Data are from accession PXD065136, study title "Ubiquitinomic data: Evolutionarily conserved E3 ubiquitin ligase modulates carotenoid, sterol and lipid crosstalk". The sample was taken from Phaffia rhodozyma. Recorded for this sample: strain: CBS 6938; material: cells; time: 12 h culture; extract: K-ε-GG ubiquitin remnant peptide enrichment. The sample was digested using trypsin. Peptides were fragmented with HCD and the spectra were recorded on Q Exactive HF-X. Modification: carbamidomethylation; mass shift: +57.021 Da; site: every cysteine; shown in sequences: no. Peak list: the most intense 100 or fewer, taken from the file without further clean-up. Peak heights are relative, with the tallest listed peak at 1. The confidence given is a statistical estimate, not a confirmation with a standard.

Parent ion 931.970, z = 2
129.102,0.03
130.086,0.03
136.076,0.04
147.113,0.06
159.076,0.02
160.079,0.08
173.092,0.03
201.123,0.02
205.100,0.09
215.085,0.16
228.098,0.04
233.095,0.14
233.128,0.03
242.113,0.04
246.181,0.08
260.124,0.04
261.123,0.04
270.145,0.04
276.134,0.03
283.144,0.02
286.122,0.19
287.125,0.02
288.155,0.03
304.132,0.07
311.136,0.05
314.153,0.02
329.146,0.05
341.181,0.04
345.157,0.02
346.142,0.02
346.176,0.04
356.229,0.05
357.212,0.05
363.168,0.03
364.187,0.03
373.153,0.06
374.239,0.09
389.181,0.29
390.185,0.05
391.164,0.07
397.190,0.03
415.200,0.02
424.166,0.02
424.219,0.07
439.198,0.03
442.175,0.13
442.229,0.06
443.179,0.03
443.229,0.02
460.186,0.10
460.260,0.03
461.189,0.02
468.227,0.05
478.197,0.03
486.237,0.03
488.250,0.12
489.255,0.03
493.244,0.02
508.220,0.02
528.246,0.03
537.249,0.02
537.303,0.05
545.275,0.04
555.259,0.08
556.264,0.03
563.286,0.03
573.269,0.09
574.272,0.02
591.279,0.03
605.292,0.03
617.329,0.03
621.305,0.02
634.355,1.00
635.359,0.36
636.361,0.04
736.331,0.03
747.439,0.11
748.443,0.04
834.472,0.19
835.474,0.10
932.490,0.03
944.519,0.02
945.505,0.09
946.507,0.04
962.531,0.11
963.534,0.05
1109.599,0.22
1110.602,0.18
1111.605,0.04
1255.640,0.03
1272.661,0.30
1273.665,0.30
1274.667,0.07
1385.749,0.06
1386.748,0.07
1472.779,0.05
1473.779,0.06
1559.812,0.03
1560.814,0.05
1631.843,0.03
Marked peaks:
- 129.102: y1-H2O
- 130.086: y1-NH3
- 136.076: Imm-Y
- 147.113: y1
- 159.076: internal AS
- 173.092: internal TA
- 201.123: internal SI
- 205.100: a2
- 215.085: b2-H2O
- 233.095: b2
- 233.128: internal PY-CO
- 242.113: internal TAS-H2O
- 246.181: y2
- 260.124: internal TAS
- 261.123: internal PY
- 270.145: internal SSI-H2O
- 276.134: a3
- 286.122: b3-H2O
- 287.125: b3-H2O M+1
- 288.155: internal SSI
- 304.132: b3
- 346.176: internal SIY-H2O
- 356.229: y3-H2O
- 357.212: y3-NH3
- 363.168: a4
- 364.187: internal SIY
- 373.153: b4-H2O
- 374.239: y3
- 389.181: internal PYQ
- 390.185: internal PYQ M+1
- 391.164: b4
- 439.198: internal YFQ
- 460.186: b5-H2O
- 461.189: b5-H2O M+1
- 478.197: b5
- 488.250: internal PYQV
- 489.255: internal PYQV M+1
- 537.303: y4
- 563.286: a6
- 573.269: b6-H2O
- 574.272: b6-H2O M+1
- 591.279: b6
- 617.329: y5-NH3
- 634.355: y5
- 635.359: y5 M+1
- 636.361: y5 M+2
- 736.331: b7-H2O
- 747.439: y6
- 748.443: y6 M+1
- 834.472: y7
- 835.474: y7 M+1
- 944.519: y8-H2O
- 945.505: y8-NH3
- 946.507: y8-NH3 M+1
- 962.531: y8
- 963.534: y8 M+1
- 1109.599: y9
- 1110.602: y9 M+1
- 1111.605: y9 M+2
- 1255.640: y10-NH3
- 1272.661: y10
- 1273.665: y10 M+1
- 1274.667: y10 M+2
- 1385.749: y11
- 1386.748: y11 M+1
- 1472.779: y12
- 1473.779: y12 M+1
- 1559.812: y13
- 1560.814: y13 M+1
Suggested sequence: MTASSIYFQSLPYQVK, probability 99%
From protein: Serine hydroxymethyltransferase (A0A0F7SJC7); Protein's organism: Phaffia rhodozyma; Order taken from the database: M1-T2